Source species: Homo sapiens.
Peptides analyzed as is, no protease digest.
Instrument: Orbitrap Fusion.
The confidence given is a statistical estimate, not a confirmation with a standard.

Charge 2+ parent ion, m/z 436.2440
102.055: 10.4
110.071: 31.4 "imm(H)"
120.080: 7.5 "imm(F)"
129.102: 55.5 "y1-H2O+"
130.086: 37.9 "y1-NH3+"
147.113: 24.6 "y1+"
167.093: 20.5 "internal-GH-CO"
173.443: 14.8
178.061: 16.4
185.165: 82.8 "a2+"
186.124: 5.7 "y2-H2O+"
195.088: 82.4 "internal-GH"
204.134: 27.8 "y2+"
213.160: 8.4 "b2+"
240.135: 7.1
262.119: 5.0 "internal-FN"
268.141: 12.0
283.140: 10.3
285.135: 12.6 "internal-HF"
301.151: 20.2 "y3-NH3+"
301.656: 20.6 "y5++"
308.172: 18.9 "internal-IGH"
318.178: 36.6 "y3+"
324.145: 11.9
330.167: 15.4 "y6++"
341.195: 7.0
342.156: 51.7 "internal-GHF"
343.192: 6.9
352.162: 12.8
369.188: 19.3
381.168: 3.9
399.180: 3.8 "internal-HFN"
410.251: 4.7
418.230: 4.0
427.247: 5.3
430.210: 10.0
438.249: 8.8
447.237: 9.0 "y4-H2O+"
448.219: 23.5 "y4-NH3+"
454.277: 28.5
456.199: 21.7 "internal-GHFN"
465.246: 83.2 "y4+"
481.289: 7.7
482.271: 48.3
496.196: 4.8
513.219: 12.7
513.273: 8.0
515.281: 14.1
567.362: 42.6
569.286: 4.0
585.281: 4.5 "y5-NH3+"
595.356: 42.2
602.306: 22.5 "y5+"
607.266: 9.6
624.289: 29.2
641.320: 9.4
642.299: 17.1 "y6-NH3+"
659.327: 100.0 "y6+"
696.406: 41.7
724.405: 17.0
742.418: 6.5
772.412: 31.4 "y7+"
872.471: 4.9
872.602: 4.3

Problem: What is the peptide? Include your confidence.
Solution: VIGHFNGK (prob. 0.99)

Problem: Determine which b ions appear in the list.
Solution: b2.

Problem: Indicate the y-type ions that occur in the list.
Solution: y1, y2, y3, y4, y5, y6 and y7.

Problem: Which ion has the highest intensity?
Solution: Peak at m/z 659.327, assigned y6+: the last 6 residues (GHFNGK), charge 1+.

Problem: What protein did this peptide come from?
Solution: RNA-binding motif, single-stranded-interacting protein 1 (RBMS1, P29558), residues 197 to 204.